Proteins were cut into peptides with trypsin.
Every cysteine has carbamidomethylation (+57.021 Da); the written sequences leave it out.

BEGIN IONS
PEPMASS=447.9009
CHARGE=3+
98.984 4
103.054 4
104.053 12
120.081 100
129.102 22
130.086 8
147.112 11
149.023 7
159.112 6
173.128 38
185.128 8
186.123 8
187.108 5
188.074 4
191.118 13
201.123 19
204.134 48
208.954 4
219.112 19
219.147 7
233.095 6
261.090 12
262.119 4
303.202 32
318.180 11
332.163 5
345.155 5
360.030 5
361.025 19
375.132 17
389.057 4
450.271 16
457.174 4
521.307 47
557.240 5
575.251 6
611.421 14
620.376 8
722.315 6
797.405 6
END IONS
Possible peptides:
1. TVMENFVAFVGK (99%)
Modified residues: none
Molecular formula: C62H96N14O17S
Precursor error: +0.8 ppm
Explained intensity: 83%
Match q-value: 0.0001
Order taken from the database: T1-V2, E4-N5
What each peak is: immonium M 104.053, immonium F 120.081, y(1)-H2O 129.102, y(1)-NH3 130.086, y(1) 147.112, a(2) 173.128, y(2)-H2O 186.123, y(2)-NH3 187.108, internal AF-CO 191.118, b(2) 201.123, y(2) 204.134, internal AF 219.112, internal ME-CO 233.095, internal ME 261.090, internal NF 262.119, y(3) 303.202, internal FVA 318.180, b(3) 332.163, internal MEN 375.132, y(4) 450.271, y(5) 521.307, b(5)-H2O 557.240, b(5) 575.251, y(6) 620.376, b(6) 722.315